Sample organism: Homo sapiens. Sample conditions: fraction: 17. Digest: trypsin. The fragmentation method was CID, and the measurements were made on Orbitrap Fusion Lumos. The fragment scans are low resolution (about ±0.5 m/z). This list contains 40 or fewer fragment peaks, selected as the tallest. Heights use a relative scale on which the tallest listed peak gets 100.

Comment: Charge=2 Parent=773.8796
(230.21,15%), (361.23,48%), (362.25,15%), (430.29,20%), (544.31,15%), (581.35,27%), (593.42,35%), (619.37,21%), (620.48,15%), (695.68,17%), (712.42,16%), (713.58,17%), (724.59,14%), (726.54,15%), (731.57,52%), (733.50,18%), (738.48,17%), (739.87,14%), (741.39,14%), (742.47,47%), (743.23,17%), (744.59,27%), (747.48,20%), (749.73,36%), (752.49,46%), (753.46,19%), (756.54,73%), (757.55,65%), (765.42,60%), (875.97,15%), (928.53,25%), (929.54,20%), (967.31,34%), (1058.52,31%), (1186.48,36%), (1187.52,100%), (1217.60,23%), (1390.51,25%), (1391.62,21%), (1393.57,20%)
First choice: [+229.1629]-THLMSEEEWR
Confidence: good
PTMs: a TMT 6/10/11-plex tag on the N-terminus
Elemental formula: C64[13C]4H104N17[15N]O21S
Precursor error: -0.1 ppm
Cleavages seen: 4 of 9
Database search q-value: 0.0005
Protein's organism: Homo sapiens
Observed mass: 1545.745 Da
Order not fixed by the main ion series: T1-L3, S5-E6, W9-R10
Matched peaks: 361.23 = y2, 1186.48 = b8, 581.35 = b3, 928.53 = b6, 619.37 = y4, 712.42 = b4, 362.25 = y2 M+1